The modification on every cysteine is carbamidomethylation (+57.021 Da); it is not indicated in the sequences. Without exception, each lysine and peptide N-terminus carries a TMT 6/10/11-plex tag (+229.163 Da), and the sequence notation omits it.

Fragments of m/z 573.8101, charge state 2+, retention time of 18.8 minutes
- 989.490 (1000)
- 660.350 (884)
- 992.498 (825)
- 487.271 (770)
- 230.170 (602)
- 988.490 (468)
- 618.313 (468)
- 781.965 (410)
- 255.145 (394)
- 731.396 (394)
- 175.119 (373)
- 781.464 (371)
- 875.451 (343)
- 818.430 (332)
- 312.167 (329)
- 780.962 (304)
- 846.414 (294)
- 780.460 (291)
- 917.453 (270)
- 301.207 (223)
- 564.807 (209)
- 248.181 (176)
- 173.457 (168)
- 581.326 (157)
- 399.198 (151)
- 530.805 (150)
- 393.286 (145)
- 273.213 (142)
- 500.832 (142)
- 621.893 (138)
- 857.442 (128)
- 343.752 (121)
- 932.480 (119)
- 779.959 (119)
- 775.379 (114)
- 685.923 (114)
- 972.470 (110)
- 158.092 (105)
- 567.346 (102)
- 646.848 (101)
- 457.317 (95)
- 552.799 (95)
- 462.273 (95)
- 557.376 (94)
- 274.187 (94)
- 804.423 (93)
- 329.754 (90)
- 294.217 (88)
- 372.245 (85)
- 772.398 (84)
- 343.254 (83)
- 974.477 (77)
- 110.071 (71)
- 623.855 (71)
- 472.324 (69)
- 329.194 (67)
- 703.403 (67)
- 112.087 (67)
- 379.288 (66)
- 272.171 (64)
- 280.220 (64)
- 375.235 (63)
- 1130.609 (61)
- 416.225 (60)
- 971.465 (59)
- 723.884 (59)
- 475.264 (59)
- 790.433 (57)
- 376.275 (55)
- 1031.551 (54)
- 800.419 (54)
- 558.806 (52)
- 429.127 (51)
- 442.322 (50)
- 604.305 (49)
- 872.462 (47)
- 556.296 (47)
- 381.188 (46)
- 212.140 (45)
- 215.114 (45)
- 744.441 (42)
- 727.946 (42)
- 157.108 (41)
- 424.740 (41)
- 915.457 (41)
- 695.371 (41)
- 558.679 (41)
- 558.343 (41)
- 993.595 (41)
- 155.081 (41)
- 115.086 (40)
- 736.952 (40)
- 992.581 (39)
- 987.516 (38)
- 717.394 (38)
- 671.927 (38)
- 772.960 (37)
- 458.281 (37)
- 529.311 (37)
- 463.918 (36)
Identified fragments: 175.119 = y1 +R | 272.171 = y2 +P | 329.194 = y3 +G | 416.225 = y4 +S | 529.311 = y5 +L | 660.350 = y6 +M | 775.379 = y7 +D | 846.414 = y8 +A | 301.207 = b1 +A | 372.245 = b2 +A | 487.271 = b3 +D | 618.313 = b4 +M | 731.396 = b5 +L | 818.430 = b6 +S | 875.451 = b7 +G | 157.108 = y1-H2O | 158.092 = y1-NH3 | 255.145 = y2-NH3 | 312.167 = y3-NH3 | 399.198 = y4-NH3 | 800.419 = b6-H2O | 857.442 = b7-H2O | 273.213 = a1 | 703.403 = a5 | 790.433 = a6 | 564.807 = precursor-H2O(2+) | 112.087 = immonium R-NH3 | 230.170 = tag ion
Rank 1: AADMLSGPR
Confidence: near certain, 99%
Other contenders: none
Mods: only the fixed ones | Calculated monoisotopic mass: 1145.6066 Da | Precursor mass error: -0.8 ppm | Matched intensity: 44% | Backbone bonds with an ion: 8 of 8 | From protein: Delta-1-pyrroline-5-carboxylate dehydrogenase, mitochondrial (ALDH4A1, P30038) | Residues: 131-139 | Organism: Homo sapiens | Residues whose order the peaks leave open: none
Likely co-fragmented peptide: KVVQSLEQTAR/3 at m/z 573.02, with 475.264 = y4 | 604.305 = y5 | 717.394 = y6 | 804.423 = y7 | 932.480 = y8 | 1031.551 = y9

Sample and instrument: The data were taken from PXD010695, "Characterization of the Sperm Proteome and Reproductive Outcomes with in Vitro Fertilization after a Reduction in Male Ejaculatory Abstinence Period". The biological material was derived from Homo sapiens. Proteins were subjected to digestion with trypsin. The measurements used Orbitrap Fusion as the mass spectrometer and HCD for fragmentation.